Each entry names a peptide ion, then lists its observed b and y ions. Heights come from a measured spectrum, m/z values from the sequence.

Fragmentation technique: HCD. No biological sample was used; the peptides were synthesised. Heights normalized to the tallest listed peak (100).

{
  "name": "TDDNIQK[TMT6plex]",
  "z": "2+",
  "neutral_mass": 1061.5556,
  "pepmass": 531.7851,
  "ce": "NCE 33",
  "peak_list": {"217.082": [21, "b2"], "332.109": [12, "b3"], "376.276": [70, "y1"], "446.152": [22, "b4"], "504.334": [100, "y2"], "559.236": [9, "b5"], "617.418": [10, "y3"]}
}

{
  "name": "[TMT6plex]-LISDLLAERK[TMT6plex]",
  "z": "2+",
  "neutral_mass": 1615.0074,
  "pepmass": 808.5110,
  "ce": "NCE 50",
  "peak_list": {"343.254": [98, "b1"], "376.276": [53, "y1"], "456.338": [25, "b2"], "532.377": [12, "y2"], "543.370": [9, "b3"], "658.397": [100, "b4"], "661.419": [2, "y3"], "732.457": [4, "y4"], "771.481": [18, "b5"], "845.541": [3, "y5"], "884.565": [6, "b6"], "958.625": [16, "y6"], "1084.645": [5, "b8"], "1160.684": [2, "y8"]}
}

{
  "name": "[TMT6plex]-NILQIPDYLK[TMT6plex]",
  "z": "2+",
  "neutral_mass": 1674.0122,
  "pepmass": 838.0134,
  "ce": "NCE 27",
  "peak_list": {"344.213": [20, "b1"], "376.276": [25, "y1"], "457.297": [34, "b2"], "489.360": [7, "y2"], "570.381": [31, "b3"], "652.423": [45, "y3"], "698.440": [49, "b4"], "767.450": [3, "y4"], "811.524": [89, "b5"], "864.503": [100, "y5"], "977.587": [15, "y6"], "1023.604": [17, "b7"], "1105.646": [7, "y7"], "1186.667": [2, "b8"], "1218.729": [11, "y8"], "1299.751": [3, "b9"], "1331.814": [3, "y9"]}
}

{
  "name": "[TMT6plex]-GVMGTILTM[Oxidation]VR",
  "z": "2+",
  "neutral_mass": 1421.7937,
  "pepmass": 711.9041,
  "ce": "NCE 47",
  "peak_list": {"175.119": [94, "y1"], "274.187": [27, "y2"], "287.192": [73, "b1"], "386.260": [60, "b2"], "517.301": [26, "b3"], "574.322": [37, "b4"], "675.370": [100, "b5"], "788.454": [46, "b6"], "901.538": [14, "b7"], "1002.586": [4, "b8"]}
}

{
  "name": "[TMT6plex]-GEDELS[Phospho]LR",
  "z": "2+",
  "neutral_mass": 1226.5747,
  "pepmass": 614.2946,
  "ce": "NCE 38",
  "peak_list": {"175.119": [100, "y1"], "287.192": [8, "b1"], "288.203": [29, "y2"], "416.234": [14, "b2"], "531.261": [95, "b3"], "660.304": [51, "b4"], "773.388": [11, "b5"]}
}

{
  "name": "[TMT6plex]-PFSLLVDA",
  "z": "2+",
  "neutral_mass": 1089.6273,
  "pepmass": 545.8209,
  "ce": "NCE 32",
  "peak_list": {"205.082": [37, "y2"], "304.150": [7, "y3"], "561.323": [19, "b3"], "674.407": [93, "b4"], "787.492": [100, "b5"], "886.560": [21, "b6"], "1001.587": [6, "b7"]}
}

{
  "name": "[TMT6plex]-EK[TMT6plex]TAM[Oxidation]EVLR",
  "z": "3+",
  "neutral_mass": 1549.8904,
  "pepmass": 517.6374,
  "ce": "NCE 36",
  "peak_list": {"175.119": [100, "y1"], "288.203": [5, "y2"], "358.739": [12, "b2^2"], "359.213": [11, "b1"], "387.271": [26, "y3"], "409.263": [12, "b3^2"], "444.781": [28, "b4^2"], "516.314": [11, "y4"], "582.820": [40, "b6^2"], "596.850": [3, "y8^2"], "632.355": [20, "b7^2"], "663.349": [2, "y5"], "688.897": [9, "b8^2"], "734.387": [1, "y6"], "835.434": [1, "y7"]}
}

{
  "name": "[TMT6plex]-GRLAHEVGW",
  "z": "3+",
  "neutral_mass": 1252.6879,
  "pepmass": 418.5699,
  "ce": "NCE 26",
  "peak_list": {"205.097": [16, "y1"], "262.119": [20, "y2"], "382.740": [25, "b5^2"], "447.261": [100, "b6^2"], "496.796": [43, "b7^2"], "525.306": [75, "b8^2"], "893.515": [1, "b6"]}
}

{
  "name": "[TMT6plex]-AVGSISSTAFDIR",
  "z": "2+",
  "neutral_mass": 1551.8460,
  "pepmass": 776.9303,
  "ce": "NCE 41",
  "peak_list": {"175.119": [37, "y1"], "288.203": [100, "y2"], "301.207": [30, "b1"], "400.276": [11, "b2"], "403.230": [2, "y3"], "457.297": [9, "b3"], "544.329": [21, "b4"], "621.336": [2, "y5"], "657.413": [10, "b5"], "722.383": [1, "y6"], "744.445": [7, "b6"], "809.415": [2, "y7"], "831.477": [4, "b7"], "896.447": [3, "y8"], "932.525": [3, "b8"], "1003.562": [2, "b9"], "1009.531": [1, "y9"], "1096.563": [1, "y10"], "1153.585": [4, "y11"], "1252.653": [2, "y12"], "1265.657": [3, "b11"]}
}

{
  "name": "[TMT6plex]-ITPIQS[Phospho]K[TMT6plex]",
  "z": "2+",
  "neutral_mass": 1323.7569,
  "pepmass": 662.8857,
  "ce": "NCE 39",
  "peak_list": {"343.254": [100, "b1"], "376.276": [88, "y1"], "444.302": [70, "b2"], "654.439": [10, "b4"], "782.497": [9, "b5"]}
}